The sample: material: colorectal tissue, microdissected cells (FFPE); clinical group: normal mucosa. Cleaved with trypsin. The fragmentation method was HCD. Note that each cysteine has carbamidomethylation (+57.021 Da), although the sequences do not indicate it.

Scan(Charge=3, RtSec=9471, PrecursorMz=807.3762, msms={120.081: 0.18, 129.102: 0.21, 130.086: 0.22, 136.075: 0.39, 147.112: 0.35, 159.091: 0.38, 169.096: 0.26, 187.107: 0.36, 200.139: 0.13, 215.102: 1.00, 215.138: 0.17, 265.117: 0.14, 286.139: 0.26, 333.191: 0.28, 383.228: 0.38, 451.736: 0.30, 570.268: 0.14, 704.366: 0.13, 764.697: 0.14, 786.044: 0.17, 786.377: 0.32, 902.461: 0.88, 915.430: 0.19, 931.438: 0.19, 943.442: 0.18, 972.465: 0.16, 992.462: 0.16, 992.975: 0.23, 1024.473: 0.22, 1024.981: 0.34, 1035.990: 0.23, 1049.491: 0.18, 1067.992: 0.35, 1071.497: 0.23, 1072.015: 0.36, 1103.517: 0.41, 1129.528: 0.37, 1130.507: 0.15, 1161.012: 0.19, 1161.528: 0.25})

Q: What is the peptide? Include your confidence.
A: {"VDASGEDRLWGGQM(+15.99)PTEELWK": 0.99}

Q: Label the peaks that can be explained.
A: 147.112 [y1] | 333.191 [y2] | 704.366 [y5] | 902.461 [y7] | 451.736 [y7(2+)] | 1049.491 [y8] | 931.438 [y15(2+)] | 1024.473 [y17(2+)] | 1067.992 [y18(2+)] | 1103.517 [y19(2+)] | 1161.012 [y20(2+)] | 215.102 [b2] | 286.139 [b3] | 943.442 [b9] | 1129.528 [b10] | 129.102 [y1-H2O] | 130.086 [y1-NH3] | 1035.990 [y18-CH4SO(2+)] | 187.107 [a2] | 786.044 [prec-CH4SO(3+)] | 159.091 [imm. W] | 786.377 [prec-CH4SO(3+)+i] | 1024.981 [y17(2+)+i]

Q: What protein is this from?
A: Insulin-like peptide INSL5 (INSL5, Q9Y5Q6), residues 85 to 105.

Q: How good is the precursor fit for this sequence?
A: m/z (calc) = 807.3778; error = -1.9 ppm.